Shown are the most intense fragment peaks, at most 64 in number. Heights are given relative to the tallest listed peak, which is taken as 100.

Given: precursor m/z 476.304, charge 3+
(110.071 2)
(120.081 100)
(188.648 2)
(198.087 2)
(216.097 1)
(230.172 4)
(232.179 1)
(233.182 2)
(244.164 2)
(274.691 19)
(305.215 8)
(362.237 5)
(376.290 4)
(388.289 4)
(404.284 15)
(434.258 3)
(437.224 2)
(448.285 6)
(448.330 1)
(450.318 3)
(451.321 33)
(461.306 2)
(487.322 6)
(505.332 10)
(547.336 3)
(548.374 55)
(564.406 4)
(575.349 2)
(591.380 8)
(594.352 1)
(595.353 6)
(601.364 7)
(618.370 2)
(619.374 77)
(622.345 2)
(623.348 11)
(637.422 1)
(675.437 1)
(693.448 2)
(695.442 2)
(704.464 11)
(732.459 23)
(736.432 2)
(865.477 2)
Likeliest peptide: (+304.21)-VTNIFPK(+304.21)
Posterior probability: 0.99
Modified residues: a TMTpro tag on the N-terminus and a TMTpro tag on K7
Monoisotopic mass: 1425.8841 Da
Bond coverage: 6 of 6
Source protein: Dolichyl-diphosphooligosaccharide--protein glycosyltransferase subunit STT3B (STT3B, Q8TCJ2)
Location: 787-793
Neutral mass: 1425.890 Da
Annotation:
120.081 → imm F
619.374 → b3+
548.374 → y2+
451.321 → y1+
732.459 → b4+
274.691 → y2++
404.284 → b1+
704.464 → a4+
505.332 → b2+
305.215 → cleaved tag
591.380 → a3+
601.364 → b3-H2O+
487.322 → b2-H2O+
376.290 → a1+
695.442 → y3+
198.087 → TN-H2O internal
216.097 → TN internal

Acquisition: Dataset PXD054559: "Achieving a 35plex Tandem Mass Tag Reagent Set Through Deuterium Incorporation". The analysed material came from Homo sapiens. The sample: material: cells. The protease here was trypsin. How were the ions fragmented? By HCD.